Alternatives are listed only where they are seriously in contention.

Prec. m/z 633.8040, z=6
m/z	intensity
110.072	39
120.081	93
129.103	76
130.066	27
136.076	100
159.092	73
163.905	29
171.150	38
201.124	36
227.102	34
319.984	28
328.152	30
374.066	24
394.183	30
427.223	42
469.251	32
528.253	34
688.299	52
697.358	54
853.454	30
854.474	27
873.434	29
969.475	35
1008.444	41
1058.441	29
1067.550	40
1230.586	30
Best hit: TPEVTC[Carbamidomethyl]VVVDVSHEDPEVQFNWYVDGVEVHNAK, uncertain
Measured neutral mass: 3796.780 Da
Ion assignments:
110.072	39	imm(H)
120.081	93	imm(F)
129.103	76	y1-18
130.066	27	?
136.076	100	imm(Y)
159.092	73	imm(W)
163.905	29	?
171.150	38	?
201.124	36	y2-17
227.102	34	internal PE
319.984	28	?
328.152	30	b3
374.066	24	?
394.183	30	?
427.223	42	b4
469.251	32	y4
528.253	34	?
688.299	52	b6
697.358	54	y6
853.454	30	y8
854.474	27	?
873.434	29	?
969.475	35	?
1008.444	41	?
1058.441	29	?
1067.550	40	y10
1230.586	30	?

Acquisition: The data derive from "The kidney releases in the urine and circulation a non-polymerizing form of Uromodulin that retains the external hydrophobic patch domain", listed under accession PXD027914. Sample origin: Homo sapiens. Recorded for this sample: material: urine; method: Orbitrap Exploris 480, FAIMS 3 compensation voltages, 180 min gradient. Cleaved with trypsin. Fragmentation was carried out by HCD.